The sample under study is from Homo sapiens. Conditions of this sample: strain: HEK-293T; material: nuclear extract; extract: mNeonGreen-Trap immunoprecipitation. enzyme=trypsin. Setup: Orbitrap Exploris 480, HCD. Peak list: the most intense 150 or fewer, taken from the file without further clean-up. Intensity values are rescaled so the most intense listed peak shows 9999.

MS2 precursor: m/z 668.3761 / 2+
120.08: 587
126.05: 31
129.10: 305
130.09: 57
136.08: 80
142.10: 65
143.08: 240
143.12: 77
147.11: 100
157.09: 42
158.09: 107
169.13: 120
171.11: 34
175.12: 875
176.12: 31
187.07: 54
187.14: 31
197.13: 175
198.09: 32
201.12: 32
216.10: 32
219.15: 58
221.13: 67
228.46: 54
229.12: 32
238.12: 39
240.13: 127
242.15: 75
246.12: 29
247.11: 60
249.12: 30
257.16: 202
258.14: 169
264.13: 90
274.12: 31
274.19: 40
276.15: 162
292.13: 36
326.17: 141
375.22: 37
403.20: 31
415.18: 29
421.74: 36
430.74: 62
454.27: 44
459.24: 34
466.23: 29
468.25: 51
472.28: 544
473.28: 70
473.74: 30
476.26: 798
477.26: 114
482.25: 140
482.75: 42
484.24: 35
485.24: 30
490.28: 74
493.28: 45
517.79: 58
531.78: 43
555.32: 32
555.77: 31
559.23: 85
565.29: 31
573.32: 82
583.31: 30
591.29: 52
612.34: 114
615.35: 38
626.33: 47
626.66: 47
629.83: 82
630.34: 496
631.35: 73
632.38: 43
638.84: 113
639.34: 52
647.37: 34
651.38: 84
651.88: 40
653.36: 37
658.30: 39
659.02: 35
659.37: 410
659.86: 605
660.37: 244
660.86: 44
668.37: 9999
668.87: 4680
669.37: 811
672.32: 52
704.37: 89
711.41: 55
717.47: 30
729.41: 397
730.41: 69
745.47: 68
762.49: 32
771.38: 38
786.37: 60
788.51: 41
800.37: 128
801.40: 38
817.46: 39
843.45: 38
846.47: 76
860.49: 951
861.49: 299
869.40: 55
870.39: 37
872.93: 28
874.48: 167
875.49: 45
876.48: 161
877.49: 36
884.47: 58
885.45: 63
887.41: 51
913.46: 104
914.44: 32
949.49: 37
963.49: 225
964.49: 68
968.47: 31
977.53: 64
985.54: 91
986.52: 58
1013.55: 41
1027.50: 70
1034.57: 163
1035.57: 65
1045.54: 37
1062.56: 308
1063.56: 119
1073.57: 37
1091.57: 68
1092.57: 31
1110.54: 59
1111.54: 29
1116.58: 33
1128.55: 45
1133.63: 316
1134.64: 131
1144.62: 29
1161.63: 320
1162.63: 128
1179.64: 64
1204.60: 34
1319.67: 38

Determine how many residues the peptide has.
It has 11 residues.

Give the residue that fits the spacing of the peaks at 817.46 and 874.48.
gap=57.02; residue=glycine (G); residue mass=57.02

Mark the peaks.
y1 +R: 175.12
y2 +V: 274.19
y4 +CV: 476.26
y5 +D: 591.29
y6 +I: 704.37
y7 +I: 817.46
y8 +G: 874.48
b2 +QY: 292.13
b5 +K(me3)GI: 632.38
b6 +I: 745.47
b7 +D: 860.49
b7^2+: 430.74
b8 +C: 963.49
b8^2+: 482.25
b9 +V: 1062.56
b9^2+: 531.78
b10 +V: 1161.63
y1-NH3: 158.09
y2-NH3: 257.16
y4-NH3: 459.24
b2-H2O: 274.12
b5-NH3: 615.35
b7-H2O^2+: 421.74
b8-NH3^2+: 473.74
b9-NH3: 1045.54
a2: 264.13
a9: 1034.57
a10: 1133.63
prec-H2O^2+: 659.37
prec-NH3^2+: 659.86
prec^2+: 668.37
int(GI-CO): 143.12
int(GI): 171.11
int(ID-CO): 201.12
int(ID): 229.12
immonium Y: 136.08
y1 isotope: 176.12
y4 isotope: 477.26
b8^2+ isotope: 482.75
prec-NH3^2+ isotope: 660.37
prec-NH3^2+ 2nd isotope: 660.86
prec^2+ isotope: 668.87
prec^2+ 2nd isotope: 669.37
b7 isotope: 861.49
y8 isotope: 875.49
b8 isotope: 964.49
a9 isotope: 1035.57
b9 isotope: 1063.56
a10 isotope: 1134.64
b10 isotope: 1162.63

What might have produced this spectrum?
{"QYK(me3)GIIDCVVR": "90%"}

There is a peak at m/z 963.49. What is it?
m/z 963.49 is labelled b8, which refers to the first 8 residues (QYKGIIDC), charge 1+.

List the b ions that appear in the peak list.
b2, b5, b6, b7, b8, b9 and b10.

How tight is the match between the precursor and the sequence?
We calculate m/z 668.3763, so the error is -0.3 ppm.

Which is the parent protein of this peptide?
ADP/ATP translocase 1 (SLC25A4, P12235), residues 50 to 60; number of other genes with the same peptide: 1.